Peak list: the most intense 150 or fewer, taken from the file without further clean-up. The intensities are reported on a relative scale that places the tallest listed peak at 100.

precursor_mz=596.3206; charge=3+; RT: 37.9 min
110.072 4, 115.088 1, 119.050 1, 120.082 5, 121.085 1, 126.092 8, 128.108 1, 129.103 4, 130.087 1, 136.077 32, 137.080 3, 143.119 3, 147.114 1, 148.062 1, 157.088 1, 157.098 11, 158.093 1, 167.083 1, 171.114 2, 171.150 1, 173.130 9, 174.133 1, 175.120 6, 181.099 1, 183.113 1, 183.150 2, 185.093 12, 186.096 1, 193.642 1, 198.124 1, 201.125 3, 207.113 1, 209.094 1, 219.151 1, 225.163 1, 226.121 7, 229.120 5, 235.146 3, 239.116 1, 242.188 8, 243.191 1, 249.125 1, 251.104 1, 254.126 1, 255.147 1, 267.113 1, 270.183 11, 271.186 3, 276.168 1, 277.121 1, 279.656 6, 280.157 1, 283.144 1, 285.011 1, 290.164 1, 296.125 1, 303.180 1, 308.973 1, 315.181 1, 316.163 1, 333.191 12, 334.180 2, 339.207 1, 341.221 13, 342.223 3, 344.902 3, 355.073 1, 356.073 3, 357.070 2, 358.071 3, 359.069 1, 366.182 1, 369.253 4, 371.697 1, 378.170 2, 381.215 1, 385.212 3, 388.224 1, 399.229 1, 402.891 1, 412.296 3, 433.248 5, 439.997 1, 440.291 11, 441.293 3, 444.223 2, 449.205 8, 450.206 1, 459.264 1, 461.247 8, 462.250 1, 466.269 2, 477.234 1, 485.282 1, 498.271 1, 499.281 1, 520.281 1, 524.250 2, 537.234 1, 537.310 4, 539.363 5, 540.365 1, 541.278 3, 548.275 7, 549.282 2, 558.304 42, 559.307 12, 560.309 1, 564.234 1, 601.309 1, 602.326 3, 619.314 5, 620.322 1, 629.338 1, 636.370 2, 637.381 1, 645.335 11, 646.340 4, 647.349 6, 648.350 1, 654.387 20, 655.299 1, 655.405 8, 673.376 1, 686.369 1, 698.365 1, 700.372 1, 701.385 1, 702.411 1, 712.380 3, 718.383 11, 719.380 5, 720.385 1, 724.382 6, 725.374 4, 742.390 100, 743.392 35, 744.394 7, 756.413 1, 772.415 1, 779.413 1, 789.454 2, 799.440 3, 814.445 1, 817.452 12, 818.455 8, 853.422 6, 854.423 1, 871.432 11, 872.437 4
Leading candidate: (+42.01)-KVAVVDYVEPSPQGTR (99%)
Monoisotopic mass: 1785.9261 Da
Protein match: Thioredoxin reductase 2, mitochondrial (TXNRD2, Q9NNW7)
Residues: 64-79
Protein's organism: Homo sapiens
Precursor neutral mass: 1785.940 Da
Order not shown by the fragments: none
Peaks accounted for: y1 (175.120), y2 (276.168), y3 (333.191), y4 (461.247), y5 (558.304), y5++ (279.656), y6 (645.335), y7 (742.390), y7++ (371.697), y8 (871.432), b1 (171.114), b2 (270.183), b3 (341.221), b4 (440.291), b5 (539.363), b6 (654.387), b7 (817.452), y1-NH3 (158.093), y3-H2O (315.181), y3-NH3 (316.163), y4-NH3 (444.223), y5-NH3 (541.278), y7-H2O (724.382), y8-H2O (853.422), b6-H2O (636.370), b7-H2O (799.440), a1 (143.119), a2 (242.188), a4 (412.296), a7 (789.454), internal PS-CO (157.098), internal PS-H2O (167.083), internal PS (185.093), internal PQ-CO (198.124), internal VE-CO (201.125), internal PQ (226.121), internal VE (229.120), internal PQG (283.144), internal VAVV (369.253), internal VDY (378.170), internal AVVD (385.212), immonium Y (136.077), immonium Y iso1 (137.080), internal PS iso1 (186.096), a2 iso1 (243.191), b2 iso1 (271.186), y5++ iso1 (280.157), b3 iso1 (342.223), b4 iso1 (441.293), y4 iso1 (462.250), b5 iso1 (540.365), y5 iso1 (559.307), y5 iso2 (560.309), y6 iso1 (646.340), y7 iso1 (743.392), y7 iso2 (744.394), b7 iso1 (818.455), y8-H2O iso1 (854.423), y8 iso1 (872.437)

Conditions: The sample was prepared from Homo sapiens. The protein sample was treated with trypsin for digestion. The experiment used HCD for fragmentation.